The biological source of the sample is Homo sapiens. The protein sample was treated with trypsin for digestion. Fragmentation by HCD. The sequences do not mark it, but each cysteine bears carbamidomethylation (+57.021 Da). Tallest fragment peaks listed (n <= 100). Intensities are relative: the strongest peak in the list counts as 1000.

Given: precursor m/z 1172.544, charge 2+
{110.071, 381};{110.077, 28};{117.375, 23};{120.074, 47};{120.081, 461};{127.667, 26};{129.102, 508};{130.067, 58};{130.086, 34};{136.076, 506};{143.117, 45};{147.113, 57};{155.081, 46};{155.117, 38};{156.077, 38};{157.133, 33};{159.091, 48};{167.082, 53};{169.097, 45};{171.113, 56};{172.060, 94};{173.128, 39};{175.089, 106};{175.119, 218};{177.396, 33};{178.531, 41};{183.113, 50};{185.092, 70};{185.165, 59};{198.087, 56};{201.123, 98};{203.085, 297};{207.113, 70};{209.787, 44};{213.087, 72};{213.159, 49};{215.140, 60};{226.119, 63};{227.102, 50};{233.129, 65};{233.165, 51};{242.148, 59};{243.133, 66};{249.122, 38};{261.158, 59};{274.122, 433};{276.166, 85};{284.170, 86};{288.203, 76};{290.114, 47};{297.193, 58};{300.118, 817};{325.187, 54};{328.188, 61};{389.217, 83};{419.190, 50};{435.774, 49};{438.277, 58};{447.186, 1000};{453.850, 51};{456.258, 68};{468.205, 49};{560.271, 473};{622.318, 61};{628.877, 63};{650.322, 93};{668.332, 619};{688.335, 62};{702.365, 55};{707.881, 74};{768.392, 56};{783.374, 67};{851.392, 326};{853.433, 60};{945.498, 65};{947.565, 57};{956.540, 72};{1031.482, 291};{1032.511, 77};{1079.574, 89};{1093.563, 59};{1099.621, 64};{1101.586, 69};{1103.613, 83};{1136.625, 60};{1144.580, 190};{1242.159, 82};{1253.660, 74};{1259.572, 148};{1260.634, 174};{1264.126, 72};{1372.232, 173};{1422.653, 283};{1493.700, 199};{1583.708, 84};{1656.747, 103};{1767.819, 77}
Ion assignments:
m/z 147.113: y1 +K
m/z 284.170: y2 +H
m/z 456.258: y4 +TA
m/z 668.332: y6 +PD
m/z 783.374: y7 +D
m/z 1031.482: y9 +TF
m/z 1144.580: y10 +I
m/z 1259.572: y11 +D
m/z 1422.653: y12 +Y
m/z 1493.700: y13 +A
m/z 1656.747: y14 +Y
m/z 172.060: b1 +(+42.01)-E
m/z 300.118: b2 +Q
m/z 447.186: b3 +F
m/z 560.271: b4 +L
m/z 688.335: b5 +Q
m/z 851.392: b6 +Y
m/z 129.102: y1-H2O
m/z 130.086: y1-NH3
m/z 650.322: y6-H2O
m/z 1767.819: y15-NH3
m/z 419.190: a3
m/z 185.092: internal DP-CO
m/z 213.087: internal DP
m/z 215.140: internal IT
m/z 233.165: internal FL-CO
m/z 242.148: internal LQ
m/z 249.122: internal TF
m/z 261.158: internal FL
m/z 389.217: internal QFL
m/z 110.071: immonium H
m/z 120.081: immonium F
m/z 136.076: immonium Y
Plausible peptides: {"(+42.01)-EQFLQYAYDITFDPDTAHK": "99%"}
PTMs: acetylation on the N-terminus; Calculated monoisotopic mass: 2343.0695 Da; Intensity explained: 61%; Cleavages seen: 15 of 18; From protein: Tripartite motif-containing protein 16 (TRIM16, O95361); Residues the ladder does not order: T11-F12, P14-D15, T16-A17